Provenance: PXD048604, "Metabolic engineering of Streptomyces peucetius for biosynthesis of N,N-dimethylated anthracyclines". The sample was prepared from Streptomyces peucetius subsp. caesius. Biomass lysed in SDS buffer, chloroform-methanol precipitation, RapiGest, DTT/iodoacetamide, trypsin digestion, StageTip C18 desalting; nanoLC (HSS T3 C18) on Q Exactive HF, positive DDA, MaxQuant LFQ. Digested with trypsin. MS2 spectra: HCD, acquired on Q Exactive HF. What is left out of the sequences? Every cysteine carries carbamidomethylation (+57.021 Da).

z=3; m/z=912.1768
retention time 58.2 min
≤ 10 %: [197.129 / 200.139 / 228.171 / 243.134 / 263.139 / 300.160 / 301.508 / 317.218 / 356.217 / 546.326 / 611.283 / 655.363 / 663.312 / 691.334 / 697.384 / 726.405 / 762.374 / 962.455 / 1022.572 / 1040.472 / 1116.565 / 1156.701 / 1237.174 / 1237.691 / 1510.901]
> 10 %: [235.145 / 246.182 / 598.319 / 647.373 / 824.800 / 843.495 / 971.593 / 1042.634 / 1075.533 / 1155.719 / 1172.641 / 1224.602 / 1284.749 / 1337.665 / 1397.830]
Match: YVKGNEAYDLALLELAKPVTGTAAVK
Confidence: high, 99%
Competing matches: -
PTMs: none
Formula: C125H204N30O38
Precursor error: +4.9 ppm
Cleavages seen: 16 of 25
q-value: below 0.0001
Measured neutral mass: 2733.509 Da
Assignments: 197.129 = internal PV | 200.139 = internal AK | 228.171 = y2-H2O | 235.145 = a2 | 243.134 = internal LE | 246.182 = y2 | 263.139 = b2 | 317.218 = y3 | 356.217 = internal LLE | 546.326 = y6 | 647.373 = y7 | 691.334 = b6 | 762.374 = b7 | 824.800 = y24^3 | 843.495 = y9 | 971.593 = y10 | 1022.572 = y20^2 | 1040.472 = b9 | 1042.634 = y11 | 1155.719 = y12 | 1172.641 = y23^2 | 1224.602 = b11 | 1284.749 = y13 | 1337.665 = b12 | 1397.830 = y14 | 1510.901 = y15